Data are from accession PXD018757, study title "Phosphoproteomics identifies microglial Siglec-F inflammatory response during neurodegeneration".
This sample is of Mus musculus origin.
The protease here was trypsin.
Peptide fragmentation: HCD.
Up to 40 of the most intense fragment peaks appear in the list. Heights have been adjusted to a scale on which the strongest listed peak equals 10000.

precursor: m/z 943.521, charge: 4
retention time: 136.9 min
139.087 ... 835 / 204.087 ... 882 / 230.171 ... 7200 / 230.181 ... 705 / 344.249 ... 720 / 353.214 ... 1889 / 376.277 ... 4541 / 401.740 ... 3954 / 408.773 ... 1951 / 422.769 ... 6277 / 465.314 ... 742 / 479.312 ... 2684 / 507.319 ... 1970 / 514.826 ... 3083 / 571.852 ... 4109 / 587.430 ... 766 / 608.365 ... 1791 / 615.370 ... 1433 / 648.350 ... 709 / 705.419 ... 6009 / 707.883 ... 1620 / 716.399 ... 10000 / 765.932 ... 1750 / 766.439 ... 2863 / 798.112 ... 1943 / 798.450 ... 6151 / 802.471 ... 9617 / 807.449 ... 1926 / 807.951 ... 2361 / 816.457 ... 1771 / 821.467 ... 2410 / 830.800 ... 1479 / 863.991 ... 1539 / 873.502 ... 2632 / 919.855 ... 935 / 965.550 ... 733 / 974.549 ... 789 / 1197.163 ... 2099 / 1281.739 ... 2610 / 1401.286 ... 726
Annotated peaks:
y1 +K(+229.16): 376.28
y2 +M: 507.32
y3 +T: 608.37
y4 +P: 705.42
y4^2+: 353.21
y5 +P: 802.47
y5^2+: 401.74
y6 +A: 873.50
y7 +T: 974.55
y10 +PPL: 1281.74
b1 +(+229.16)-K(+229.16): 587.43
b3^2+ +QE: 422.77
b4^2+ +L: 479.31
b5^2+ +A: 514.83
b6^2+ +N: 571.85
b7^2+ +S: 615.37
b9^2+ +SD: 716.40
b10^2+ +V: 765.93
b11^2+ +T: 816.46
b9-NH3^2+: 707.88
b11-H2O^2+: 807.45
b11-NH3^2+: 807.95
b12-H2O^2+: 863.99
intact tag: 230.17
b10^2+ isotope: 766.44
Best candidate: (+229.16)-K(+229.16)QELANSSDVTLPDRPLS(+79.97)PPLTAPPTMK(+229.16), likely / (+229.16)-K(+229.16)QELANSSDVT(+79.97)LPDRPLSPPLTAPPTMK(+229.16), long shot
Organism: Mus musculus | Measured neutral mass: 3770.055 Da